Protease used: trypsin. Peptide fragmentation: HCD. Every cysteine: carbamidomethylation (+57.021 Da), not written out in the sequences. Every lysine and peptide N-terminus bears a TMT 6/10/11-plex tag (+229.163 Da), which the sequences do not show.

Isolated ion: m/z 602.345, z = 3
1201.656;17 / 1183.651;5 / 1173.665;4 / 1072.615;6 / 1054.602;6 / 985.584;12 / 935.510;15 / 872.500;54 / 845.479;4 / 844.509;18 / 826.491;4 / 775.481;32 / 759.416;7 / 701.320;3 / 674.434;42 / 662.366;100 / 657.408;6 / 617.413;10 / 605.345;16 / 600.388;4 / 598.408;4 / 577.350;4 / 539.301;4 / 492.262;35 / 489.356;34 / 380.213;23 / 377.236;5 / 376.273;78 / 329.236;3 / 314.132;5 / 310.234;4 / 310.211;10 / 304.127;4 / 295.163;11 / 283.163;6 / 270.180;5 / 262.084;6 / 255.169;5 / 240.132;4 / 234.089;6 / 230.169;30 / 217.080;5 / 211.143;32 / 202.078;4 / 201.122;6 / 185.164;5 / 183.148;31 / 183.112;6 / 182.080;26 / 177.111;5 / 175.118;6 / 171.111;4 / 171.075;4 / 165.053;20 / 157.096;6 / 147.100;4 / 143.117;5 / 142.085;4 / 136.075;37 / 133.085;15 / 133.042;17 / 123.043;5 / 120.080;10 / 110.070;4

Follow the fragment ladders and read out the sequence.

Precursor (3+) at m/z 602.345: neutral mass 1804.013 Da.

b ladder from the N-terminus, baseline proton = 1.007:
b1 377.236: +376.229 = F with the terminal +229.16
b2 492.262: +115.026 = D
b3 605.345: +113.083 = L/I
b4 662.366: +57.021 = G
b5 759.416: +97.050 = P
b6 872.500: +113.084 = L/I
b7 985.584: +113.084 = L/I
b8 1072.615: +87.031 = S
b9 1201.656: +129.041 = E
The last b ion falls 585.35 short of MH+ minus water, which corresponds to a gap that this step does not resolve

Combined: FDLGPLLSE{585.35}. These steps give only the mass of each gap. L = Leu or Ile.

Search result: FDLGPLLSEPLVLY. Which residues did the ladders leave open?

Gap 585.35 -> PLVLY (585.353)
Peptide mass: 1804.023 Da (calculated).

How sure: 99%
Identified fragments:
120.08 → Imm-F
136.08 → Imm-Y
182.08 → y1
230.17 → whole tag
295.16 → y2
310.21 → internal-PLV
314.13 → internal-SEP
377.24 → b1
492.26 → b2
577.35 → a3
605.35 → b3
662.37 → b4
759.42 → b5
844.51 → a6
872.50 → b6
985.58 → b7
1054.60 → b8-H2O
1072.62 → b8
1173.67 → a9
1183.65 → b9-H2O
1201.66 → b9